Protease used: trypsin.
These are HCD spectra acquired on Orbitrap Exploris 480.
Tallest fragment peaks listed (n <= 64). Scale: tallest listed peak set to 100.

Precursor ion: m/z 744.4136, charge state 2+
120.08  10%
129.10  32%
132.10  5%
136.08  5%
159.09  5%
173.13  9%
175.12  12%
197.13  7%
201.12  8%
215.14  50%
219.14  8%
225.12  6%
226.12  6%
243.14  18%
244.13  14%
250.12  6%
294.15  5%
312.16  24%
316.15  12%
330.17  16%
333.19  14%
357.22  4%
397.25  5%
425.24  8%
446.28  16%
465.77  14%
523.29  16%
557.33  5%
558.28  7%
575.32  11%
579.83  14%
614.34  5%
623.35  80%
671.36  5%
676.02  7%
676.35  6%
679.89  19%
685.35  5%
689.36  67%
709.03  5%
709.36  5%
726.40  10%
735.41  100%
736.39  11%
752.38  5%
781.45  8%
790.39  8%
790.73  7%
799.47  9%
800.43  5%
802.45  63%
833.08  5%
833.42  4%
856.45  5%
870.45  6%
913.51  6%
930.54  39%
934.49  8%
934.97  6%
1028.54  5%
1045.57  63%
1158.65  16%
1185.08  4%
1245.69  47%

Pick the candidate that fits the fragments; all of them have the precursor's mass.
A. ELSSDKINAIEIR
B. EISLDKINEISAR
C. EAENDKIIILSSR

Choose B, EISLDKINEISAR. Number of matched b and y ions: 8 for A, 20 for B and 2 for C.

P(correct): 0.99
Fragment matches:
175.12	y_1
333.19	y_3
446.28	y_4
575.32	y_5
689.36	y_6
802.45	y_7
930.54	y_8
465.77	y_8 2+
1045.57	y_9
523.29	y_9 2+
1158.65	y_10
579.83	y_10 2+
1245.69	y_11
623.35	y_11 2+
679.89	y_12 2+
243.14	b_2
330.17	b_3
558.28	b_5
799.47	b_7
913.51	b_8
1028.54	y_9-NH3
614.34	y_11-H2O 2+
225.12	b_2-H2O
312.16	b_3-H2O
425.24	b_4-H2O
781.45	b_7-H2O
215.14	a_2
735.41	p-H2O 2+
173.13	int. IS-CO
201.12	int. IS
244.13	int. DK
316.15	int. SLD
357.22	int. LDK